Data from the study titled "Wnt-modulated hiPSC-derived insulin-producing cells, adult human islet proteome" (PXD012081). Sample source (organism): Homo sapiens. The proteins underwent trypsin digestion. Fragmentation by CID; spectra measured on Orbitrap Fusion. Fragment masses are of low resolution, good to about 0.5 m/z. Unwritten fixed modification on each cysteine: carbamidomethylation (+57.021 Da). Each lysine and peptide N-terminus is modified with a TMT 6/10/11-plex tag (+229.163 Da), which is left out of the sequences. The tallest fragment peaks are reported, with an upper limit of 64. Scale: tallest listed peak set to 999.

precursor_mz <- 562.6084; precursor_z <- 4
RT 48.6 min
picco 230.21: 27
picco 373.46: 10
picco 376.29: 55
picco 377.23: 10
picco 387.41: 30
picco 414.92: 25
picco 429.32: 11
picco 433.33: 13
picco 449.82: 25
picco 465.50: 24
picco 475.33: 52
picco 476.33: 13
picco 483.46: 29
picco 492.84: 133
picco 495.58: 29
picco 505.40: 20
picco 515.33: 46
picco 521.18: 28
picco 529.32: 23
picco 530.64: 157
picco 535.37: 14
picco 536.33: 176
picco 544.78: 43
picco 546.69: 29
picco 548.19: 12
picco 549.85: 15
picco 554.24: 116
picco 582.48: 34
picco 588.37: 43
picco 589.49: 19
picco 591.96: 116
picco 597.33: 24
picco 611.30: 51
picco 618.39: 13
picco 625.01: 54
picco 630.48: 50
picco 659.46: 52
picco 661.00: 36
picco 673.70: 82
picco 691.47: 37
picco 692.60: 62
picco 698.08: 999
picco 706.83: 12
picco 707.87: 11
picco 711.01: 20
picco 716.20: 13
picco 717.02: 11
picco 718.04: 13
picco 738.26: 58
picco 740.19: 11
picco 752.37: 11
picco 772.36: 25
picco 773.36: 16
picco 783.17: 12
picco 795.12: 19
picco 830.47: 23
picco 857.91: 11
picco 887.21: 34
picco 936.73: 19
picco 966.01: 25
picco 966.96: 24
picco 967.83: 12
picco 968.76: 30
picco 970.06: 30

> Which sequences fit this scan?
GKESEKELALVK [confident]

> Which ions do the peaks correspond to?
376.29 [y1], 377.23 [y1 M+1], 475.33 [y2], 476.33 [y2 M+1], 492.84 [b7+++], 530.64 [b8+++], 554.24 [b9+++], 588.37 [y3], 589.49 [y3 M+1], 591.96 [b10+++], 659.46 [y4], 673.70 [b6++], 830.47 [b9++], 887.21 [b10++]

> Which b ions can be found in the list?
b6, b7, b8, b9 and b10.

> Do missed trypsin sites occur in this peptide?
Total missed: 2 (after K2 and K6).

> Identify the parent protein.
Cation-dependent mannose-6-phosphate receptor (M6PR, P20645), residues 39 to 50.

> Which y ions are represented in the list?
y1, y2, y3 and y4.